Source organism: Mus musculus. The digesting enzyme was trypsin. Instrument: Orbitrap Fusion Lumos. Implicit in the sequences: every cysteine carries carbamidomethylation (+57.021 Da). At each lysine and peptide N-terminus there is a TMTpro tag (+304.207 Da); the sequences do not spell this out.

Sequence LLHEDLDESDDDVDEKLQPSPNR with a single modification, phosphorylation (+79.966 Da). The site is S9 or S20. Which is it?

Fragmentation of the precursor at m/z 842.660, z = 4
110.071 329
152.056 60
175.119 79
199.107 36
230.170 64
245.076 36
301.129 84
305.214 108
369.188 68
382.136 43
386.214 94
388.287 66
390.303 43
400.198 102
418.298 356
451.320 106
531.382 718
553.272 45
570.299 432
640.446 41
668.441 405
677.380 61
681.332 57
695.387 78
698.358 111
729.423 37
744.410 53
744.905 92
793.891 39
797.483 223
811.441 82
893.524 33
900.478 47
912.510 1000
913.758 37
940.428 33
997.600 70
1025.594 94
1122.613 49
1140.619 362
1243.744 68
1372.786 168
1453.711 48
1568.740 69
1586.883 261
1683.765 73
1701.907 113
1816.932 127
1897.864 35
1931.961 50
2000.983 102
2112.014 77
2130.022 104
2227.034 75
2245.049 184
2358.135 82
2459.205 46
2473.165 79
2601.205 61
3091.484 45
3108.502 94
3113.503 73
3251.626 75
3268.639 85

Judged by y5 at 570.299, y9 at 1372.786 and y11 at 1586.883, the fit is to S9 and not to S20. Modified at S9: LLHEDLDES[+79.9663]DDDVDEKLQPSPNR.

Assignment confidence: almost certain, 99%
Annotated peaks: {"immonium H": 110.071, "y1": 175.119, "int(ED)": 245.076, "tag ion": 305.214, "y3-NH3": 369.188, "int(HED)": 382.136, "y3": 386.214, "a1": 390.303, "b1": 418.298, "b2": 531.382, "y5-NH3": 553.272, "y5": 570.299, "a3": 640.446, "b3": 668.441, "int(DEK)": 677.380, "y6-NH3": 681.332, "y6": 698.358, "y10++": 744.410, "y10++ M+1": 744.905, "b4": 797.483, "y7": 811.441, "b5": 912.510, "a6": 997.600, "b6": 1025.594, "b7-H2O": 1122.613, "b7": 1140.619, "y8": 1243.744, "y9": 1372.786, "b10-H3PO4": 1453.711, "b11-H3PO4": 1568.740, "y11": 1586.883, "b12-H3PO4": 1683.765, "y12": 1701.907, "y13": 1816.932, "b14-H3PO4": 1897.864, "y14": 1931.961, "y15-H3PO4": 2000.983, "y16-H3PO4": 2130.022, "y17-H3PO4": 2245.049, "y18-H3PO4": 2358.135, "b16-H3PO4": 2459.205, "y19-H3PO4": 2473.165}